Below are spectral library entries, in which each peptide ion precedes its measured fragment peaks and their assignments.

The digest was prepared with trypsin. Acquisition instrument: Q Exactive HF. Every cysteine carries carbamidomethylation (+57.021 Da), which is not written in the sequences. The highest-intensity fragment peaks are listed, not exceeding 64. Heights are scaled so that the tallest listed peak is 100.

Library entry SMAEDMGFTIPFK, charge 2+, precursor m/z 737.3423
m/z 102.055 intensiteit 6 immonium E
m/z 104.053 intensiteit 15 immonium M
m/z 110.071 intensiteit 13
m/z 120.081 intensiteit 26 immonium F
m/z 127.087 intensiteit 69
m/z 129.102 intensiteit 17 y1-H2O
m/z 130.086 intensiteit 9 y1-NH3
m/z 136.075 intensiteit 31
m/z 145.060 intensiteit 11
m/z 147.113 intensiteit 26 y1
m/z 159.092 intensiteit 7
m/z 169.097 intensiteit 7
m/z 175.090 intensiteit 55
m/z 175.116 intensiteit 11
m/z 187.144 intensiteit 9
m/z 189.086 intensiteit 8
m/z 197.128 intensiteit 6
m/z 200.140 intensiteit 10
m/z 203.084 intensiteit 24
m/z 215.138 intensiteit 22
m/z 217.081 intensiteit 11
m/z 217.133 intensiteit 15
m/z 218.149 intensiteit 6
m/z 228.134 intensiteit 8
m/z 229.118 intensiteit 7
m/z 243.133 intensiteit 13
m/z 245.128 intensiteit 15
m/z 246.089 intensiteit 10
m/z 259.103 intensiteit 42
m/z 276.166 intensiteit 8
m/z 290.116 intensiteit 8 b3
m/z 294.179 intensiteit 12 y2
m/z 317.126 intensiteit 11
m/z 327.165 intensiteit 8
m/z 332.109 intensiteit 18
m/z 344.193 intensiteit 10
m/z 372.188 intensiteit 6
m/z 381.247 intensiteit 6
m/z 391.233 intensiteit 100 y3
m/z 470.186 intensiteit 10
m/z 478.301 intensiteit 8
m/z 487.212 intensiteit 7
m/z 504.315 intensiteit 9 y4
m/z 510.290 intensiteit 7
m/z 605.344 intensiteit 10
m/z 607.335 intensiteit 6
m/z 625.315 intensiteit 6
m/z 657.362 intensiteit 13
m/z 706.407 intensiteit 9
m/z 772.384 intensiteit 7
m/z 809.450 intensiteit 17 y7
m/z 819.428 intensiteit 9
m/z 884.985 intensiteit 10
m/z 885.487 intensiteit 17
m/z 894.490 intensiteit 6
m/z 940.486 intensiteit 8 y8
m/z 947.476 intensiteit 15
m/z 987.587 intensiteit 41
m/z 1055.513 intensiteit 12 y9
m/z 1102.617 intensiteit 19
m/z 1103.607 intensiteit 7
m/z 1117.575 intensiteit 12
m/z 1118.587 intensiteit 12
m/z 1271.603 intensiteit 16
Estimated confidence: 99%

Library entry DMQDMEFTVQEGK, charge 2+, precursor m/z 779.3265
m/z 110.072 intensiteit 38
m/z 120.081 intensiteit 44 immonium F
m/z 129.102 intensiteit 86 y1-H2O
m/z 130.086 intensiteit 18 y1-NH3
m/z 136.076 intensiteit 100
m/z 147.112 intensiteit 38 y1
m/z 159.092 intensiteit 26
m/z 160.042 intensiteit 9
m/z 169.134 intensiteit 8
m/z 171.076 intensiteit 41
m/z 173.128 intensiteit 7
m/z 175.118 intensiteit 32
m/z 178.053 intensiteit 32
m/z 181.098 intensiteit 7
m/z 185.165 intensiteit 11
m/z 186.124 intensiteit 7 y2-H2O
m/z 187.144 intensiteit 11
m/z 197.129 intensiteit 10
m/z 199.179 intensiteit 9
m/z 201.123 intensiteit 19
m/z 204.134 intensiteit 42 y2
m/z 210.025 intensiteit 35
m/z 215.139 intensiteit 23
m/z 219.079 intensiteit 56 a2
m/z 226.118 intensiteit 8
m/z 227.066 intensiteit 8
m/z 228.134 intensiteit 11
m/z 229.117 intensiteit 9
m/z 235.109 intensiteit 9
m/z 235.143 intensiteit 21
m/z 240.132 intensiteit 10
m/z 243.134 intensiteit 11
m/z 244.093 intensiteit 36
m/z 246.125 intensiteit 36
m/z 247.074 intensiteit 22 b2
m/z 252.037 intensiteit 9
m/z 264.101 intensiteit 7
m/z 274.122 intensiteit 32
m/z 288.202 intensiteit 20
m/z 315.167 intensiteit 16 y3-H2O
m/z 333.176 intensiteit 12 y3
m/z 358.105 intensiteit 8 b3-NH3
m/z 375.131 intensiteit 19 b3
m/z 405.163 intensiteit 10
m/z 443.223 intensiteit 9 y4-H2O
m/z 444.208 intensiteit 29 y4-NH3
m/z 461.233 intensiteit 31 y4
m/z 490.160 intensiteit 10 b4
m/z 560.297 intensiteit 12 y5
m/z 647.295 intensiteit 12 y11-H2O++
m/z 661.355 intensiteit 40 y6
m/z 747.375 intensiteit 8
m/z 762.320 intensiteit 8
m/z 808.421 intensiteit 44 y7
m/z 863.381 intensiteit 10
m/z 877.395 intensiteit 29
m/z 912.904 intensiteit 10
m/z 937.453 intensiteit 32 y8
m/z 990.465 intensiteit 11
m/z 1068.499 intensiteit 23 y9
m/z 1127.517 intensiteit 8
m/z 1183.530 intensiteit 37 y10
m/z 1284.580 intensiteit 11
m/z 1294.560 intensiteit 8 y11-NH3
Estimated confidence: 90%